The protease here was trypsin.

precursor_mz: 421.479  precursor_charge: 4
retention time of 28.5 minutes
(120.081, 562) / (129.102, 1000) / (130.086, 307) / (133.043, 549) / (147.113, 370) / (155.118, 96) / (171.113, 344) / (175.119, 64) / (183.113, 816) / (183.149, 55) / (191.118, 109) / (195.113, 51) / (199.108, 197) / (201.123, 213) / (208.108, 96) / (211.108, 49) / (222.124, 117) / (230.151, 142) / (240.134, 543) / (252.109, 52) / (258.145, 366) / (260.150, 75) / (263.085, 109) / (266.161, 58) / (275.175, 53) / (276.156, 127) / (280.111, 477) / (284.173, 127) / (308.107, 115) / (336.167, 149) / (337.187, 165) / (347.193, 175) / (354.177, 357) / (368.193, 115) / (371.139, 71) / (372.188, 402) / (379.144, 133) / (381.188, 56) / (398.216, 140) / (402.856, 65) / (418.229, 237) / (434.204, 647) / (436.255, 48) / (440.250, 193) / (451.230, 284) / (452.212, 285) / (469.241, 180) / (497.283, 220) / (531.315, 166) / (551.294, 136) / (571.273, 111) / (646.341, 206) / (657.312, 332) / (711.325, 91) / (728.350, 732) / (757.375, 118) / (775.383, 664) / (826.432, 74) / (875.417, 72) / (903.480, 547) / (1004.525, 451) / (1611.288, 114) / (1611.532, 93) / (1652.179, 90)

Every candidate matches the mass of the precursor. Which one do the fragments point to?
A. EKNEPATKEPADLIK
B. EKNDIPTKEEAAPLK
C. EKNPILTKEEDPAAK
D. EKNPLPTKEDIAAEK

(D)
Per candidate, the matched b and y ions number 3 for A, 3 for B, 5 for C and 14 for D.

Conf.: almost certain, 99%
Peak identities: 147.113 is y1, 276.156 is y2, 347.193 is y3, 418.229 is y4, 531.315 is y5, 266.161 is y5(2+), 646.341 is y6, 775.383 is y7, 903.480 is y8, 1004.525 is y9, 551.294 is y10(2+), 258.145 is b2, 372.188 is b3, 469.241 is b4, 129.102 is y1-H2O, 130.086 is y1-NH3, 757.375 is y7-H2O, 240.134 is b2-H2O, 354.177 is b3-H2O, 451.230 is b4-H2O, 452.212 is b4-NH3, 230.151 is a2, 171.113 is int PT-CO, 199.108 is int PT, 571.273 is int PTKED